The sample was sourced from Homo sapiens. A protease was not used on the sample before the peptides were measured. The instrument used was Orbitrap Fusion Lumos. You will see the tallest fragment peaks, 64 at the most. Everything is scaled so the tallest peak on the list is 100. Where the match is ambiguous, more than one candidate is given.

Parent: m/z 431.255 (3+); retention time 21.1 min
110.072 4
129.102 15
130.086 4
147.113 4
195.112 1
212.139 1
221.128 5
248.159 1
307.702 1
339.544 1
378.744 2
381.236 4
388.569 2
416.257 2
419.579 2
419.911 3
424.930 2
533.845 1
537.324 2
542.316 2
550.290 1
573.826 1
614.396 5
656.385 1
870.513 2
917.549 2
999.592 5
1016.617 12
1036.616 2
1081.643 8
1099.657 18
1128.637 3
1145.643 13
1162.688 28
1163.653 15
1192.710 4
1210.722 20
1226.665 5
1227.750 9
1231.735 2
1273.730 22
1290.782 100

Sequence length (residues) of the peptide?
It contains 11 residues.

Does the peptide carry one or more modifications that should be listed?
Yes, this peptide carries oxidation on M2.

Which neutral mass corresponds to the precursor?
It is 1290.743 Da, since (m/z − 1.00728) × 3 gives that value.

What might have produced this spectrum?
KM[+15.9949]VNGRKITTK
Probability correct: 99%

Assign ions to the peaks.
129.102 = y(1)-H2O | 130.086 = y(1)-NH3 | 147.113 = y(1) | 212.139 = b(2)-CH4SO | 248.159 = y(2) | 339.544 = y(9)^3 | 917.549 = y(8) | 999.592 = y(9)-NH3 | 1016.617 = y(9) | 1081.643 = b(10)-CH4SO | 1099.657 = y(10)-CH4SO | 1145.643 = b(10) | 1163.653 = y(10)